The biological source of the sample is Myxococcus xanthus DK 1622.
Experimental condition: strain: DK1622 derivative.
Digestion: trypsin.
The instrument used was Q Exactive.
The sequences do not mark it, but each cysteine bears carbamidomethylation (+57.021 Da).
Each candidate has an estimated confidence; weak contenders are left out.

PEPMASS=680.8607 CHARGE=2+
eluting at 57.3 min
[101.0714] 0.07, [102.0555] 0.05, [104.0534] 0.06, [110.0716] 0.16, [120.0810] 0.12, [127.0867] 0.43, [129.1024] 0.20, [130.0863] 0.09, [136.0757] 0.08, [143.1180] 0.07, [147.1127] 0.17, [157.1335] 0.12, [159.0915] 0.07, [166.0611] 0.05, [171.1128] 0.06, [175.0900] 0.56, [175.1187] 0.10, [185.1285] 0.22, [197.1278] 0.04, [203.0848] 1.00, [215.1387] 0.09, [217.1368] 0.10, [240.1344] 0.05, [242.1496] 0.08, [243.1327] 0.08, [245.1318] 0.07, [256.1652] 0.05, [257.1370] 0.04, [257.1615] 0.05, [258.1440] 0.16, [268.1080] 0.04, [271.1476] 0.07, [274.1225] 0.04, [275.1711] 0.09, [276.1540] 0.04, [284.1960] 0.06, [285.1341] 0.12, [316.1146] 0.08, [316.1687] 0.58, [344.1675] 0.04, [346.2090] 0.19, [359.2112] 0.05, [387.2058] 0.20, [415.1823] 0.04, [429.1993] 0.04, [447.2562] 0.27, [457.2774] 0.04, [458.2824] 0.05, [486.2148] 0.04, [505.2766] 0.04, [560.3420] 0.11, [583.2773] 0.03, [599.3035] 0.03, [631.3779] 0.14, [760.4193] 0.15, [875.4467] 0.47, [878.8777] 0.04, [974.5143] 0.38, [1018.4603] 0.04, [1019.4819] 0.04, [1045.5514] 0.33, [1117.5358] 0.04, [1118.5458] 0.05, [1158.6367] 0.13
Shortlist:
- AMLAVDEALTAQK 99%
Elemental formula: C58H101N15O20S
Bonds covered: 11 of 12
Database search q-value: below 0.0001
From protein: DNA polymerase I (polA, Q1D7R1)
Residues: 839-851
Observed mass: 1359.707 Da
Labelled peaks:
101.0714 imm Q
102.0555 imm E
104.0534 imm M
129.1024 y1-H2O
130.0863 y1-NH3
143.1180 internal AV-CO
147.1127 y1
157.1335 internal LA-CO
171.1128 internal AV
175.0900 a2
185.1285 internal LA
197.1278 internal LT-H2O
203.0848 b2
215.1387 internal LT
217.1368 internal ML-CO
245.1318 internal ML
257.1615 y2-H2O
258.1440 y2-NH3
275.1711 y2
284.1960 internal LAV
316.1146 internal DEA
316.1687 b3
346.2090 y3
359.2112 a4
387.2058 b4
415.1823 internal AVDE
429.1993 internal DEAL
447.2562 y4
560.3420 y5
631.3779 y6
760.4193 y7
875.4467 y8
974.5143 y9
1045.5514 y10
1158.6367 y11